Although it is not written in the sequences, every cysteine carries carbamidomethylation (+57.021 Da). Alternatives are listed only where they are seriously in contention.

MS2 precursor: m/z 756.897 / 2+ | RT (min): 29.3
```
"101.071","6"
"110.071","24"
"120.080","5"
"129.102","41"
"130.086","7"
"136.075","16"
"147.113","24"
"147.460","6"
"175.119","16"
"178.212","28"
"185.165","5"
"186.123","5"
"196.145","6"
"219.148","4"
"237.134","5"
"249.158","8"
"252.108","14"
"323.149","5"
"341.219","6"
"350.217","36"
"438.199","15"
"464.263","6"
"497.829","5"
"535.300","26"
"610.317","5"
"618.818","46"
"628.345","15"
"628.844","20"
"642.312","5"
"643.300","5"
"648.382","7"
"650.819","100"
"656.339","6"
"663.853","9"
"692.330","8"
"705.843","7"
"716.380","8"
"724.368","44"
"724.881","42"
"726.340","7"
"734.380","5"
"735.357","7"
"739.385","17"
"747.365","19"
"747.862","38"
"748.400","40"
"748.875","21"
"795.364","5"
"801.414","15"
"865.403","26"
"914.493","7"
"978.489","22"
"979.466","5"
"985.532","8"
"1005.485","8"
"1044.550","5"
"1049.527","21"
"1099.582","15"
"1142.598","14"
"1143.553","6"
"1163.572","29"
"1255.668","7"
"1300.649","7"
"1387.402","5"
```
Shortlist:
* LVHNALANLESM[+15.9949]GK, very high
Modifications: oxidation on M12 | Matched intensity: 52% | Bond coverage: 7 of 13 | Measured neutral mass: 1511.779 Da
Peak annotations: 110.071 [imm. H], 129.102 [y1-H2O], 130.086 [y1-NH3], 147.113 [y1], 185.165 [a2], 186.123 [y2-H2O], 237.134 [internal-VH], 252.108 [internal-HN], 323.149 [internal-HNA], 350.217 [b3], 438.199 [y4], 464.263 [b4], 535.300 [b5], 618.818 [y12-CH4SO 2+], 642.312 [y12-NH3 2+], 648.382 [b6], 650.819 [y12 2+], 801.414 [y8-CH4SO], 865.403 [y8], 914.493 [y9-CH4SO], 978.489 [y9], 985.532 [y10-CH4SO], 1049.527 [y10], 1099.582 [y11-CH4SO], 1163.572 [y11], 1300.649 [y12]

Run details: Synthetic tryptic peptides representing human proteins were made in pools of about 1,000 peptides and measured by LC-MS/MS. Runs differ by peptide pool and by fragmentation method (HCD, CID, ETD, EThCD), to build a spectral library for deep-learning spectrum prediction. Sample conditions: run type: standard; material: synthetic tryptic peptide pool. MS instrument: Orbitrap Fusion ETD | fragmentation: HCD. Material: synthetic peptides.